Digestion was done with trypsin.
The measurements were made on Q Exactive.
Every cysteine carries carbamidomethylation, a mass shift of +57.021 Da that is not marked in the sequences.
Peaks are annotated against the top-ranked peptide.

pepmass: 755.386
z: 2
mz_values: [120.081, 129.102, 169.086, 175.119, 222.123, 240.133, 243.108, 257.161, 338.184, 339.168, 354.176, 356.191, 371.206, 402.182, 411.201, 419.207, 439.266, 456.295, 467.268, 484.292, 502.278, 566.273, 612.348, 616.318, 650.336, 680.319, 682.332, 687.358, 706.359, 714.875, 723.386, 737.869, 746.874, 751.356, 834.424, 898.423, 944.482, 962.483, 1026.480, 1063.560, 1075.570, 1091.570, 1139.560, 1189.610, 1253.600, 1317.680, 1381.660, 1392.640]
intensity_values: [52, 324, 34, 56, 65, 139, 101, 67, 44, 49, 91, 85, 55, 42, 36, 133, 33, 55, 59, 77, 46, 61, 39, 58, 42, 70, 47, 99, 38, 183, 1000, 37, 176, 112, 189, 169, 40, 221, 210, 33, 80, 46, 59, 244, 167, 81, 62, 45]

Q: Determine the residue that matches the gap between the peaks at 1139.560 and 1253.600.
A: The match is asparagine (N): gap 114.040, residue mass 114.043.

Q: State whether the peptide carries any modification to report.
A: Yes, modified as follows: oxidation on M11.

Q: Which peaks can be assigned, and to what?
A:
175.12,y1 +R
419.21,y3 +PM[Oxidation]
566.27,y4 +F
680.32,y5 +N
751.36,y6 +A
898.42,y7 +F
1026.48,y8 +Q
1139.56,y9 +I
1253.60,y10 +N
1381.66,y11 +Q
257.16,b2 +KQ
371.21,b3 +N
484.29,b4 +I
612.35,b5 +Q
944.48,b8 +FAN
1091.57,b9 +F
402.18,y3-NH3
502.28,y4-CH4SO
616.32,y5-CH4SO
687.36,y6-CH4SO
834.42,y7-CH4SO
962.48,y8-CH4SO
1075.57,y9-CH4SO
1189.61,y10-CH4SO
240.13,b2-NH3
354.18,b3-NH3
467.27,b4-NH3
456.30,a4
723.39,p-CH4SO++
746.87,p-NH3++
356.19,int QNI
120.08,F immonium

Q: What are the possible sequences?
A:
* KQNIQFANFPM[Oxidation]R: confident

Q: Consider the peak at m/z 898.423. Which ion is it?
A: m/z 898.423 is labelled y7, which refers to the last 7 residues (FANFPMR), charge 1+.

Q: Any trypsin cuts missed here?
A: It contains 1, located after K1.

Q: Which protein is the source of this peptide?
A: Vitellogenin-A2 (P18709), residues 695 to 706; it is shared, with other genes numbering 1.

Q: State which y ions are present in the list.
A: y1, y3, y4, y5, y6, y7, y8, y9, y10 and y11.